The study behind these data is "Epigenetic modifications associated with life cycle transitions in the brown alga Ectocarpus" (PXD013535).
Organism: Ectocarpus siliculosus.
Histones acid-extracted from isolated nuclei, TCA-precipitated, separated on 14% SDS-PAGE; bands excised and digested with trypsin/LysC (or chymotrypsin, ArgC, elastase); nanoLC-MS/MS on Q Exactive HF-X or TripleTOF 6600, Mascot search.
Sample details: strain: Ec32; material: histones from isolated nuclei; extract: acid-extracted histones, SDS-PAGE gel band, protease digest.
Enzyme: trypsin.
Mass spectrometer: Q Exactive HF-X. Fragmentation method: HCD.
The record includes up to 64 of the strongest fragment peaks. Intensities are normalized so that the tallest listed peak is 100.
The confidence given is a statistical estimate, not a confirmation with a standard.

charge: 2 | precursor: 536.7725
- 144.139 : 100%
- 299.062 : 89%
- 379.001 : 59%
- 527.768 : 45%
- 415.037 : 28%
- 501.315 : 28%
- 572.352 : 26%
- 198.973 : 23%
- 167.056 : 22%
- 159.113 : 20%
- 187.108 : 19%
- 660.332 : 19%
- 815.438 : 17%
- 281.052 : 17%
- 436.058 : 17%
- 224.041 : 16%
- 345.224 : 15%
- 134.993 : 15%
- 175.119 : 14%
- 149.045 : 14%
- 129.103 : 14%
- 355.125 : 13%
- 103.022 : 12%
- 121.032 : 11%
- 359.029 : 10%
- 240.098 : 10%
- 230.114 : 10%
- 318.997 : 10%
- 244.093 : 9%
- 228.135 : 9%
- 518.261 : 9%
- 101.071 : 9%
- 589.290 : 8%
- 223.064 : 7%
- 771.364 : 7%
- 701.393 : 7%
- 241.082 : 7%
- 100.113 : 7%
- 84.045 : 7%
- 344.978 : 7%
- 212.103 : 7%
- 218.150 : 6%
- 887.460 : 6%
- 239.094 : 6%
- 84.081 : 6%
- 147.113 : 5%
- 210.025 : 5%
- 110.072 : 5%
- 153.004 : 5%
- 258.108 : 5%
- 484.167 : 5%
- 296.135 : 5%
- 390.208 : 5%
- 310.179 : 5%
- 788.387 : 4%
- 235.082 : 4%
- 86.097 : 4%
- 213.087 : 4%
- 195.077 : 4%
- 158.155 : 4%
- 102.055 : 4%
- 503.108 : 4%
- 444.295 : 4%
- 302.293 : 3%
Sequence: QENEAGVAVR
Posterior probability: 99%
Modified residues: none
Molecular formula: C43H73N15O17
Theoretical neutral mass: 1071.5309 Da
Precursor mass error: -0.4 ppm
Matched intensity: 26%
Backbone bonds with an ion: 7 of 9
Source protein: Uncharacterized protein (Esi_0474_0004, D7G2F4)
Location: 60-69
Protein's organism: Ectocarpus siliculosus
Observed mass: 1071.530 Da
Peaks accounted for: 175.119 y1, 345.224 y3, 444.295 y4, 501.315 y5, 572.352 y6, 701.393 y7, 815.438 y8, 258.108 b2, 240.098 b2-H2O, 241.082 b2-NH3, 355.125 b3-NH3, 484.167 b4-NH3, 101.071 a1, 230.114 a2, 527.768 precursor-H2O^2+, 228.135 AGV internal, 84.045 imm(E-H2O), 102.055 imm(E)
Probably co-isolated: SVVQAAGAGDAK, 2+, precursor 537.28. Ions: 147.113 y1, 187.108 b2, 218.150 y2, 518.261 y6, 589.290 y7, 660.332 y8, 788.387 y9, 887.460 y10